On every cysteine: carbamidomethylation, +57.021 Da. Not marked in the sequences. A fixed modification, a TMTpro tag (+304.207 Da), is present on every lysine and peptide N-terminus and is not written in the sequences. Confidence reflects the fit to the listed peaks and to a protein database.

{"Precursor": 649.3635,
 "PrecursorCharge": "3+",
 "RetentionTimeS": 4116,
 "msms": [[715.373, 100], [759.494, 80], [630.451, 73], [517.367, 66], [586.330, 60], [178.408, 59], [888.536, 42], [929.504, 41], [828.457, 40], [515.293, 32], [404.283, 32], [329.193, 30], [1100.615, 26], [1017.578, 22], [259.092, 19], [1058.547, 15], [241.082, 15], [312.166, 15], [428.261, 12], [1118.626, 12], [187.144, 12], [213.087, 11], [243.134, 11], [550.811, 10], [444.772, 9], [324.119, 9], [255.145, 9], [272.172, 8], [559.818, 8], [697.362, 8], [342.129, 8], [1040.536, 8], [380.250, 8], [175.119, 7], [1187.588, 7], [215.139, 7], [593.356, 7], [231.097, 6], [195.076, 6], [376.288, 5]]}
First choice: VLLEEETLEASVGPR
Confidence: 0.99
Competing matches: nothing close
Mass error: -0.3 ppm; Intensity explained: 87%; Bond coverage: 14 of 14; From protein: Torsin-1A-interacting protein 2 (TOR1AIP2, Q8NFQ8); Residues: 398-412; Taxon: Homo sapiens; Peptide ends: one end was not made by the enzyme
Peak labels: y1 = 175.119 | TL-CO internal = 187.144 | ET-H2O internal = 213.087 | TL internal = 215.139 | ET internal = 231.097 | EE-H2O internal = 241.082 | LE internal = 243.134 | y2-NH3 = 255.145 | EE internal = 259.092 | y2 = 272.172 | y3-NH3 = 312.166 | y3 = 329.193 | a1 = 376.288 | b1 = 404.283 | y4 = 428.261 | y5 = 515.293 | b2 = 517.367 | y6 = 586.330 | b3 = 630.451 | y7-H2O = 697.362 | y7 = 715.373 | b4 = 759.494 | y8 = 828.457 | b5 = 888.536 | y9 = 929.504 | b6 = 1017.578 | y10-H2O = 1040.536 | y10 = 1058.547 | b7-H2O = 1100.615 | b7 = 1118.626 | y11 = 1187.588

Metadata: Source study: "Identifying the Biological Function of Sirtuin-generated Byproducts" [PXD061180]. Source organism: Homo sapiens. Conditions of this sample: strain: HCT116; material: cell lysate; extract: soluble fraction after 48-58 °C heat gradient; multiplexed treatments: water control, O-acetyl-ADP-ribose, ADP-ribose, nicotinamide, NAD, AMP (1 mM each). The proteins had been digested by trypsin. Instrument: Orbitrap Fusion Lumos, HCD.